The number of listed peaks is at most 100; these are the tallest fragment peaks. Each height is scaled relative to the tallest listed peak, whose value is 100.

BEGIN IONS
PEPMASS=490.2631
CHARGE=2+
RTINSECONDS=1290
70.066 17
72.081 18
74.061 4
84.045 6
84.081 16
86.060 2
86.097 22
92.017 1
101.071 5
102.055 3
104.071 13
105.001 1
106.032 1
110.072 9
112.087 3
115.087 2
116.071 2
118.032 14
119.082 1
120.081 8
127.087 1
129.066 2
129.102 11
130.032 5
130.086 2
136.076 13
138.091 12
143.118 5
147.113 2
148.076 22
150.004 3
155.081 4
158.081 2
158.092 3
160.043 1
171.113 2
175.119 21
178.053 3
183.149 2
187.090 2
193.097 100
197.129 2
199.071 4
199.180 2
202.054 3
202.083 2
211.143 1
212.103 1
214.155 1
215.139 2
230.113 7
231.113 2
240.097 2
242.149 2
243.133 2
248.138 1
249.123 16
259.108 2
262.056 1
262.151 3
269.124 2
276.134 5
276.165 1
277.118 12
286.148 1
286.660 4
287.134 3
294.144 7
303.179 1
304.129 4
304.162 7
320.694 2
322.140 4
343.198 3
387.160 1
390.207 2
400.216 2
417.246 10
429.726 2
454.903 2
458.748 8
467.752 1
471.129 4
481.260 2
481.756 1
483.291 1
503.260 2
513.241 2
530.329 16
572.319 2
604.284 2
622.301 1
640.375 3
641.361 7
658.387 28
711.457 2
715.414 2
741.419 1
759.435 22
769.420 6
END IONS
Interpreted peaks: {"175.119": "y(1)+", "304.162": "y(2)+", "417.246": "y(3)+", "530.329": "y(4)+", "658.387": "y(5)+", "759.435": "y(6)+", "322.140": "b(2)+", "158.092": "y(1)-NH3+", "286.148": "y(2)-H2O+", "287.134": "y(2)-NH3+", "400.216": "y(3)-NH3+", "640.375": "y(5)-H2O+", "641.361": "y(5)-NH3+", "320.694": "y(5)-H2O++", "741.419": "y(6)-H2O+", "304.129": "b(2)-H2O+", "193.097": "a(1)+", "294.144": "a(2)+", "481.260": "precursor-H2O++", "481.756": "precursor-NH3++", "212.103": "int. TQ-H2O", "214.155": "int. QL-CO", "215.139": "int. IE-CO", "230.113": "int. TQ", "242.149": "int. QL", "243.133": "int. IE", "343.198": "int. TQL", "74.061": "imm. T", "84.045": "imm. E-H2O", "86.097": "imm. L/I", "101.071": "imm. Q", "102.055": "imm. E", "112.087": "imm. R-NH3", "136.076": "imm. Y"}
What it could be:
#1 (+57.02)-YTQLIER (high)
Cleavages seen: 6 of 6; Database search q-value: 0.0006; Observed mass: 978.512 Da

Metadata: Sample details: method: data-dependent acquisition. The proteins were cleaved with trypsin. The technique used to fragment the peptides was HCD.